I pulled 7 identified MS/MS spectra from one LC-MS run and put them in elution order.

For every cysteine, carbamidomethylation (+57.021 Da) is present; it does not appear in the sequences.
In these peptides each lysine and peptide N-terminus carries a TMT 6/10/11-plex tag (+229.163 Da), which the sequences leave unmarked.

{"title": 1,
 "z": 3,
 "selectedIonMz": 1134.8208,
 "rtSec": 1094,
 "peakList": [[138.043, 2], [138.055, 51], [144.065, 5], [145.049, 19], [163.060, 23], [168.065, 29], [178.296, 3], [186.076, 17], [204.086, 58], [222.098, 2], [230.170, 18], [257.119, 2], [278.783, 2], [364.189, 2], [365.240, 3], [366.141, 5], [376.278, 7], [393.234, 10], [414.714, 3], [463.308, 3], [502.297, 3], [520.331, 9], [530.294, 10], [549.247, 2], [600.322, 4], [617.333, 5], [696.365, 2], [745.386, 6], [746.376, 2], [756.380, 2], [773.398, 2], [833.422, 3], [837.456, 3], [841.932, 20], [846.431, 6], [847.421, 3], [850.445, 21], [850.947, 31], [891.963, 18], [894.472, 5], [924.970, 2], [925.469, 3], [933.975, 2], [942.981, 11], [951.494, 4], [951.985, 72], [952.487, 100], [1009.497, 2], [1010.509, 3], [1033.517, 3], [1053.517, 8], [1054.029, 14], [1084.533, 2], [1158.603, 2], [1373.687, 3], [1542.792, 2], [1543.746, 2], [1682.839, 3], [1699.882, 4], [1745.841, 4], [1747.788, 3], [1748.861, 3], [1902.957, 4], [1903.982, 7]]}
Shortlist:
  YHSQTYGN(HexNAc2Hex8)GSK - 90%
Mods: an N-glycan of composition HexNAc2Hex8 on N8
Share of listed intensity explained: 71%
Cleavages seen: 8 of 10
Stretches of unproven order: S3-Q4, G7-N8
Fragment annotation: oxonium HexNAc fragment (138.055), oxonium HexNAc fragment (144.065), oxonium HexNAc-2H2O (168.065), oxonium HexNAc-H2O (186.076), oxonium HexNAc (204.086), intact tag (230.170), b4-H2O++ (364.189), a1+ (365.240), oxonium HexHexNAc (366.141), y1+ (376.278), b1+ (393.234), b5-H2O++ (414.714), y2+ (463.308), a2+ (502.297), y3+ (520.331), b2+ (530.294), b4+ (745.386), b5+ (846.431), Y0++ (850.445), Y0++ 13C (850.947), Y1++ (951.985), Y1++ 13C (952.487), b6+ (1009.497), Y2++ (1053.517), Y0+ (1699.882), Y1+ (1902.957)

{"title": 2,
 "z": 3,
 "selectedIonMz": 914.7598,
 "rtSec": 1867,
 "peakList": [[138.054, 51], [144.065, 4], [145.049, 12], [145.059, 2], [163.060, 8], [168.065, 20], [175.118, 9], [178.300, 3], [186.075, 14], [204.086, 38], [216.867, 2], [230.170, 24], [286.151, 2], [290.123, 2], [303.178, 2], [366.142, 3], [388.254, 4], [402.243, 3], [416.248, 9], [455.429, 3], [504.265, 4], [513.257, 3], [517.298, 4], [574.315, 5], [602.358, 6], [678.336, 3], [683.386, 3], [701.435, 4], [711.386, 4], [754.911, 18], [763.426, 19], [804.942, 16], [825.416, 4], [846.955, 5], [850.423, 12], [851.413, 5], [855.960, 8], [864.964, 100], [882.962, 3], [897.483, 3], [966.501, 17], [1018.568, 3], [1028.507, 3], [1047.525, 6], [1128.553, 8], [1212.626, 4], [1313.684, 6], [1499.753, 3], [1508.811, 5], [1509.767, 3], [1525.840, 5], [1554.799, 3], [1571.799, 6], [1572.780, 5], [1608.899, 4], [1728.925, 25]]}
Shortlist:
  WTGHN(HexNAc2Hex5)VTVVQR - 90%
Mods: an N-glycan of composition HexNAc2Hex5 on N5
Share of listed intensity explained: 72%
Cleavages seen: 9 of 10
Stretches of unproven order: T7-V8
Fragment annotation: oxonium HexNAc fragment (138.054), oxonium HexNAc fragment (144.065), oxonium HexNAc-2H2O (168.065), y1+ (175.118), oxonium HexNAc-H2O (186.075), oxonium HexNAc (204.086), intact tag (230.170), y2-NH3+ (286.151), y2+ (303.178), oxonium HexHexNAc (366.142), a1+ (388.254), y3+ (402.243), b1+ (416.248), b7-H2O++ (504.265), b2+ (517.298), b3+ (574.315), y5+ (602.358), y6+ (701.435), b4+ (711.386), Y0++ (763.426), b5+ (825.416), Y1++ (864.964), Y2++ (966.501), Y3++ (1047.525), Y4++ (1128.553), Y0+ (1525.840), Y1+ (1728.925)

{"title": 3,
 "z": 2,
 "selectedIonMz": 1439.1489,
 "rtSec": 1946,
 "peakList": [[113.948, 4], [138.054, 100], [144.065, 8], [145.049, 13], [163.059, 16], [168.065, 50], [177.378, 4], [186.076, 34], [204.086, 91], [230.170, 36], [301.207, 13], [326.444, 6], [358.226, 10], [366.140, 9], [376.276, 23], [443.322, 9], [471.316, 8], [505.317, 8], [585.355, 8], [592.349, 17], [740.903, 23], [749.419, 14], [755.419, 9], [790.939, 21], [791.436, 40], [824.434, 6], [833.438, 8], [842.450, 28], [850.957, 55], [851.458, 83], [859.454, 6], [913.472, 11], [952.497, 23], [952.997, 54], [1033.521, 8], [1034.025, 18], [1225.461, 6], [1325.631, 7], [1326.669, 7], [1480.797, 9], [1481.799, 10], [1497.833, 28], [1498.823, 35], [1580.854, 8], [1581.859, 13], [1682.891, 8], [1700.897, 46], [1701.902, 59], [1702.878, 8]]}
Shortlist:
  AGIN(HexNAc2Hex6)ASYSEK picked at isotope +1 - 90%
Mods: an N-glycan of composition HexNAc2Hex6 on N4
Share of listed intensity explained: 77%
Cleavages seen: 9 of 9
Stretches of unproven order: none
Fragment annotation: oxonium HexNAc fragment (138.054), oxonium HexNAc fragment (144.065), oxonium HexNAc-2H2O (168.065), oxonium HexNAc-H2O (186.076), oxonium HexNAc (204.086), intact tag (230.170), b1+ (301.207), b2+ (358.226), oxonium HexHexNAc (366.140), y1+ (376.276), a3+ (443.322), b3+ (471.316), y2+ (505.317), b4+ (585.355), y3+ (592.349), Y0++ (749.419), y4+ (755.419), y5-H2O+ (824.434), y5+ (842.450), Y1++ (850.957), Y1++ 13C (851.458), y6+ (913.472), Y2++ (952.497), Y2++ 13C (952.997), Y3++ (1033.521), Y3++ 13C (1034.025), Y0+ (1497.833), Y1+ (1700.897), Y1+ 13C (1701.902)

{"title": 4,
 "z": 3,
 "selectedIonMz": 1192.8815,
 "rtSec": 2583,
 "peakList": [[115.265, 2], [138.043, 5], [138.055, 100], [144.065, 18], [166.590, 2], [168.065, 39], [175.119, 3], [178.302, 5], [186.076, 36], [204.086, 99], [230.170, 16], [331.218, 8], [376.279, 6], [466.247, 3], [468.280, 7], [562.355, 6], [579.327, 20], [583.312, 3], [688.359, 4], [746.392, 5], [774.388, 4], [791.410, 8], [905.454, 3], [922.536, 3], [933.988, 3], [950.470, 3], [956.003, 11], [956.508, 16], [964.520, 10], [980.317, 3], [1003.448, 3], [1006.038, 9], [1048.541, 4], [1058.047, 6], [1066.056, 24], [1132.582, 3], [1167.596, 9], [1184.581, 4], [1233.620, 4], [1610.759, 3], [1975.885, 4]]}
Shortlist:
  THNLTNLNPDLQYR, glycosylated (about 1648 Da of glycan, composition uncertain), taking the precursor as the M+1 isotope peak - 90%
Fragment annotation: oxonium HexNAc fragment (138.055), oxonium HexNAc fragment (144.065), oxonium HexNAc-2H2O (168.065), y1+ (175.119), oxonium HexNAc-H2O (186.076), oxonium HexNAc (204.086), intact tag (230.170), b1+ (331.218), y3+ (466.247), b2+ (468.280), y4+ (579.327), y6-NH3+ (774.388), y6+ (791.410), y7+ (905.454), Y0++ (964.520), Y1++ (1066.056), y9+ (1132.582), Y2++ (1167.596), y10+ (1233.620)

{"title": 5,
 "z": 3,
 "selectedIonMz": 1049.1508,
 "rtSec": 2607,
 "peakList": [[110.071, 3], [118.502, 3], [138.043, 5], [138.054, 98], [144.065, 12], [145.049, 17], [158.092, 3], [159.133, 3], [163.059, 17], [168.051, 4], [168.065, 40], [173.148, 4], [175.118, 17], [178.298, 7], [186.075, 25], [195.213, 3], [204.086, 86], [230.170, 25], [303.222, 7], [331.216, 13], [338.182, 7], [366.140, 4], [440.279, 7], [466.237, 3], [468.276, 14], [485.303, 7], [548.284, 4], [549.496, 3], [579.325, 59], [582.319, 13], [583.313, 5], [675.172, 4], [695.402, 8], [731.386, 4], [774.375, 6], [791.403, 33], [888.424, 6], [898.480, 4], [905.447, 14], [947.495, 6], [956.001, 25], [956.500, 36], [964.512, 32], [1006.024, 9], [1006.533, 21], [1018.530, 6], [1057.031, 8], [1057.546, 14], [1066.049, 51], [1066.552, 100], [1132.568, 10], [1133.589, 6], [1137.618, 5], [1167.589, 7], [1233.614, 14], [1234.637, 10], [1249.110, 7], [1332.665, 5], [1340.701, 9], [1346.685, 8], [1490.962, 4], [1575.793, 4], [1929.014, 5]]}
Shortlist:
  THN(HexNAc2Hex5)LTNLNPDLQYR picked at isotope +1 - 90%
Mods: an N-glycan of composition HexNAc2Hex5 on N3
Share of listed intensity explained: 74%
Cleavages seen: 12 of 13
Stretches of unproven order: P9-D10
Fragment annotation: immonium H (110.071), oxonium HexNAc fragment (138.054), oxonium HexNAc fragment (144.065), y1-NH3+ (158.092), oxonium HexNAc-2H2O (168.065), y1+ (175.118), oxonium HexNAc-H2O (186.075), oxonium HexNAc (204.086), intact tag (230.170), a1+ (303.222), b1+ (331.216), y2+ (338.182), oxonium HexHexNAc (366.140), a2+ (440.279), y3+ (466.237), b2+ (468.276), y4+ (579.325), b3+ (582.319), b4+ (695.402), y6-NH3+ (774.375), y6+ (791.403), y7-NH3+ (888.424), y7+ (905.447), Y0++ (964.512), y8+ (1018.530), Y1++ (1066.049), Y1++ 13C (1066.552), y9+ (1132.568), b8+ (1137.618), Y2++ (1167.589), y10+ (1233.614), b10-NH3+ (1332.665), y11+ (1346.685)

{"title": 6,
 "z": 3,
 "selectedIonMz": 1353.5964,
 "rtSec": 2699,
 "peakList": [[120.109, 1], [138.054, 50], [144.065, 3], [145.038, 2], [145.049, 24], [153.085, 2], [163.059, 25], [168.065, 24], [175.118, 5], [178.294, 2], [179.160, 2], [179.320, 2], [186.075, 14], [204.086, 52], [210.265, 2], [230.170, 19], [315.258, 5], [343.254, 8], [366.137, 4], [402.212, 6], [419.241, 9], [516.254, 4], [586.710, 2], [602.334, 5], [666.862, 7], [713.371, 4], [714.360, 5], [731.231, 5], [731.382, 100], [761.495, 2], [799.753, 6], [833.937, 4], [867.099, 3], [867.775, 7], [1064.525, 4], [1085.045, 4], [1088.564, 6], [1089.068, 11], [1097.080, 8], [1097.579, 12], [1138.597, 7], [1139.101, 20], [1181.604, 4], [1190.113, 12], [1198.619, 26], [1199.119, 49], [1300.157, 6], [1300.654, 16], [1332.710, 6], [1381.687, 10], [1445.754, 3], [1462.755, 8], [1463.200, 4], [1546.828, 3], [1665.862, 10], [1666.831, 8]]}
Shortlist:
  IN(HexNAc2Hex9)TTSDEKDPTNPFR picked at isotope +1 - 90%
Mods: an N-glycan of composition HexNAc2Hex9 on N2
Share of listed intensity explained: 71%
Cleavages seen: 6 of 14
Stretches of unproven order: N2-D6, K8-D9, P10-N12, P13-F14
Fragment annotation: oxonium HexNAc fragment (138.054), oxonium HexNAc fragment (144.065), y2-NH3++ (153.085), oxonium HexNAc-2H2O (168.065), y1+ (175.118), oxonium HexNAc-H2O (186.075), oxonium HexNAc (204.086), intact tag (230.170), a1+ (315.258), b1+ (343.254), oxonium HexHexNAc (366.137), y3-NH3+ (402.212), y3+ (419.241), y4-NH3+ (516.254), y8++ (602.334), y9++ (666.862), y6-H2O+ (713.371), y6-NH3+ (714.360), y6+ (731.382), Y2+++ (867.099), Y0++ (1097.080), Y0++ 13C (1097.579), Y1++ (1198.619), Y1++ 13C (1199.119), Y2++ (1300.157), Y2++ 13C (1300.654), y9+ (1332.710), b9-NH3+ (1445.754), b9+ (1462.755)

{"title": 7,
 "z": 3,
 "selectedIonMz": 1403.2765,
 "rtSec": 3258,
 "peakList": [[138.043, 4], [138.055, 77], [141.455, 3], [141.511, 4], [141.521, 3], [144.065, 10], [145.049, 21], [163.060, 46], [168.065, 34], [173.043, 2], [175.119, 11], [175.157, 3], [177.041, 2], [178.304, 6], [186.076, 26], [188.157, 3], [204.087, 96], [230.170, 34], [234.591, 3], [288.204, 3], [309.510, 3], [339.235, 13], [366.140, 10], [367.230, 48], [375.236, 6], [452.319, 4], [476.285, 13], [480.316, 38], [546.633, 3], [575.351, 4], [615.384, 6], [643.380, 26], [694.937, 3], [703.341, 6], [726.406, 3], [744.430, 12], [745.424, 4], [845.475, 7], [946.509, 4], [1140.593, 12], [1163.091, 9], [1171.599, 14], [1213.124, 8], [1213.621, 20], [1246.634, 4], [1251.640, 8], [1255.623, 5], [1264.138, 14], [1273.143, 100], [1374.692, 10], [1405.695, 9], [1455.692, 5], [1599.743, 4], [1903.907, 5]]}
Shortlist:
  HLYTTTGGETDFTN(HexNAc2Hex9)VTSLR picked at isotope +1 - 90%
Mods: an N-glycan of composition HexNAc2Hex9 on N14
Share of listed intensity explained: 76%
Cleavages seen: 12 of 18
Stretches of unproven order: G7-D11, F12-N14
Fragment annotation: oxonium HexNAc fragment (138.055), oxonium HexNAc fragment (144.065), oxonium HexNAc-2H2O (168.065), y1+ (175.119), oxonium HexNAc-H2O (186.076), oxonium HexNAc (204.087), intact tag (230.170), y2+ (288.204), a1+ (339.235), oxonium HexHexNAc (366.140), b1+ (367.230), y3+ (375.236), a2+ (452.319), y4+ (476.285), b2+ (480.316), y5+ (575.351), a3+ (615.384), b3+ (643.380), b11++ (703.341), b4-H2O+ (726.406), b4+ (744.430), b5+ (845.475), b6+ (946.509), b9-H2O+ (1171.599), Y1++ (1273.143), Y2++ (1374.692), b11+ (1405.695), Y3++ (1455.692)

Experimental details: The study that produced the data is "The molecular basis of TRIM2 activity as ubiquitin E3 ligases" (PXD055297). The study's record names Homo sapiens and Mus musculus. Recorded for this sample: method: TMT isobaric labelling, high pH reversed-phase fractionation, nanoLC-MS/MS DDA; fraction: fraction 10. The protease used was trypsin. MS/MS fragmentation: HCD.